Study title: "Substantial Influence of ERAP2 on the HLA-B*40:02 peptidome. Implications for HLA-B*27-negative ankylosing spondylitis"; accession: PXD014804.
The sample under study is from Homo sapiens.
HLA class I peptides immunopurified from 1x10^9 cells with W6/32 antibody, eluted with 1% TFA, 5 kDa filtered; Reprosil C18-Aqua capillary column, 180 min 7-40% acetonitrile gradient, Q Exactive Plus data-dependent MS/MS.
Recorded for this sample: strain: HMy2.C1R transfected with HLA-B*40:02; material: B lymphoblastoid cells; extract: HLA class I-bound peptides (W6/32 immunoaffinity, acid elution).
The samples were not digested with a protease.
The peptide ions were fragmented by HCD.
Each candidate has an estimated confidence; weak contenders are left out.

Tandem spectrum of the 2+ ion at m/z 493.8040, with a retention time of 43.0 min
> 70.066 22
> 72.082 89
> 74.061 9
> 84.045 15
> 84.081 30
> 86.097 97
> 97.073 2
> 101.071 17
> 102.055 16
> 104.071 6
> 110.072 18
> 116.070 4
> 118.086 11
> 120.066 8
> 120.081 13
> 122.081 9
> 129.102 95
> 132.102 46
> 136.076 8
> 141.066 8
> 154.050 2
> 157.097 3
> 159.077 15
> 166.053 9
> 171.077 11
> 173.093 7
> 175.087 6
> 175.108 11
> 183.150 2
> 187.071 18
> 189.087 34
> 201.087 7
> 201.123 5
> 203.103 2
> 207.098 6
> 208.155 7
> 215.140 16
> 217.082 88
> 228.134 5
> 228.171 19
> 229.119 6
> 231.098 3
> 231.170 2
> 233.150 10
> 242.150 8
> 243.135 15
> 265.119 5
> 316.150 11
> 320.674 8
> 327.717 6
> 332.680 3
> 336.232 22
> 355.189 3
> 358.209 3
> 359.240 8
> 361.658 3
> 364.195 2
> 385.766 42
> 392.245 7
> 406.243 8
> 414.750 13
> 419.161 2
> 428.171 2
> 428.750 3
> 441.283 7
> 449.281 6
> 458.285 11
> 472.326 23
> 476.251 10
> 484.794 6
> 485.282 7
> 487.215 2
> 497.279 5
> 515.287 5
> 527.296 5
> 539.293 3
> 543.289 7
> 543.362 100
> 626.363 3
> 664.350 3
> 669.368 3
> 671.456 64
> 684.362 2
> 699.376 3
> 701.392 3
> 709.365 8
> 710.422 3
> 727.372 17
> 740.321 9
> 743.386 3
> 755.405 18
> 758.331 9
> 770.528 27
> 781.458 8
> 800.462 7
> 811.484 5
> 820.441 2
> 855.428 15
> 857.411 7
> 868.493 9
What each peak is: immonium V (72.082), immonium E-H2O (84.045), immonium K-NH3 (84.081), immonium L/I (86.097), immonium E (102.055), a2 (189.087), internal EV-CO (201.123), b2 (217.082), internal VK (228.171), internal EV (229.119), b3 (316.150), y6-NH3(2+) (327.717), y6(2+) (336.232), y3 (359.240), y7(2+) (385.766), y8-H2O(2+) (441.283), b8(2+) (449.281), y4 (472.326), parent-H2O(2+) (484.794), b5-H2O (497.279), b5 (515.287), y5 (543.362), y6 (671.456), y7 (770.528)
Best candidate: SEVKALIRA
Est. probability: 99%
Modified residues: none | Molecular formula: C43H79N13O13 | Theoretical neutral mass: 985.5920 Da | Neutral mass: 985.593 Da